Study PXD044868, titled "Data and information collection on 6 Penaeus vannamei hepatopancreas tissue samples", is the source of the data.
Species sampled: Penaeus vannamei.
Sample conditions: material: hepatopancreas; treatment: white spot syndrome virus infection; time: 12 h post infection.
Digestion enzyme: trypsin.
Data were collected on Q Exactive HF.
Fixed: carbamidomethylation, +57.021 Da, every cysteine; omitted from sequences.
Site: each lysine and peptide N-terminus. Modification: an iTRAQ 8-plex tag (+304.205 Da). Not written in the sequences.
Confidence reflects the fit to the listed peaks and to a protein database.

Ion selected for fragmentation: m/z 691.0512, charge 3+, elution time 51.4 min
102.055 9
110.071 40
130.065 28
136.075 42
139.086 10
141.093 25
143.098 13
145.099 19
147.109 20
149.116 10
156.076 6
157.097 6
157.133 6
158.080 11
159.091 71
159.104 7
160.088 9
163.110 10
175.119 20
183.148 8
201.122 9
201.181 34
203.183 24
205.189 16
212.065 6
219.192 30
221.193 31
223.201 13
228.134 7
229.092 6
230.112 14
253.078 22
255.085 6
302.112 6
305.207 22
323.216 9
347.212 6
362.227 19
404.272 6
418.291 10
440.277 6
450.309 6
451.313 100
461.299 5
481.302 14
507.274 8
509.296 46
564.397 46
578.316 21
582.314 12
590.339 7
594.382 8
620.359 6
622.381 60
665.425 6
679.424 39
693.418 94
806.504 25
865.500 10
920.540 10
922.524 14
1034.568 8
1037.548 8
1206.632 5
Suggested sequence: GFLAINNDGWDLK
Confidence: 99%
Lower-ranked matches: none
Elemental formula: C81[13C]14H147N23[15N]2O26 | Monoisotopic mass: 2070.1359 Da | Bond coverage: 12 of 12 | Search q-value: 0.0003 | Measured neutral mass: 2070.132 Da | Residues whose order the peaks leave open: none
Fragment annotation: 159.091: immonium W | 228.134: internal IN | 229.092: internal NN | 302.112: internal WD | 305.207: tag ion | 362.227: b1+ | 451.313: y1+ | 481.302: a2+ | 509.296: b2+ | 564.397: y2+ | 594.382: a3+ | 622.381: b3+ | 665.425: a4+ | 679.424: y3+ | 693.418: b4+ | 806.504: b5+ | 865.500: y4+ | 920.540: b6+ | 922.524: y5+ | 1037.548: y6+ | 1206.632: b9+